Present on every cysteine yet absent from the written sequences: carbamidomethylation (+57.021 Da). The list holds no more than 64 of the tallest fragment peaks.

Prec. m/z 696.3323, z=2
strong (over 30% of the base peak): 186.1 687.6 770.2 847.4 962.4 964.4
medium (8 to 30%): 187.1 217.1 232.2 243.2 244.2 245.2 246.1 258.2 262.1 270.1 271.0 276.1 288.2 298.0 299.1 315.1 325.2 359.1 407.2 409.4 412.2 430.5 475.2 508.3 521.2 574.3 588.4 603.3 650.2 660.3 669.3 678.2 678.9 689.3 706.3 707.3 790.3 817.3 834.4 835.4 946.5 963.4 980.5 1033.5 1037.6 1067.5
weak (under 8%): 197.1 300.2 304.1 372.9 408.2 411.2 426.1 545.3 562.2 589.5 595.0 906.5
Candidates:
* LMNADGTTLQDGR, probability 0.99
Mods: none
Chemical formula: C55H94N18O22S
Backbone bonds with an ion: 9 of 12
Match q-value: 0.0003
Protein match: Dedicator of cytokinesis protein 5 (Dock5, B2RY04)
Species: Mus musculus
Residues whose order the peaks leave open: L1-M2, Q10-D11, G12-R13
Peaks accounted for:
a2	217.1
y2	232.2
b2	245.2
b3	359.1
b4-H2O	412.2
y4	475.2
b5	545.3
y11(2+) or a6	574.3
y5	588.4
y5 isotope	589.5
p-H2O(2+)	687.6
y6	689.3
y7	790.3
y8	847.4
y9	962.4
y9 isotope	963.4
y10	1033.5

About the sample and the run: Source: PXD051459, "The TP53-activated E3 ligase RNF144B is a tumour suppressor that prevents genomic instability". The specimen is from Mus musculus. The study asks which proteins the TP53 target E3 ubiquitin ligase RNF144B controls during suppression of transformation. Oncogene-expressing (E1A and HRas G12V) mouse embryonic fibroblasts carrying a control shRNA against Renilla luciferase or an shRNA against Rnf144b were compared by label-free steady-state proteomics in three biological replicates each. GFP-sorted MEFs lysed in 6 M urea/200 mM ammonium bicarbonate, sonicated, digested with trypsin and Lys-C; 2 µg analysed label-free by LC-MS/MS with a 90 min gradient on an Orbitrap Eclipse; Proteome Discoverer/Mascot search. Sample details: material: oncogene-expressing (E1A, HRas G12V) mouse embryonic fibroblasts; genotype: control shRNA (Renilla); medium: DMEM with 10% FBS. The protein sample was treated with trypsin for digestion. Mass spectrometer: Orbitrap Eclipse. Fragmentation method: HCD. The fragment scans are low resolution (about ±0.5 m/z).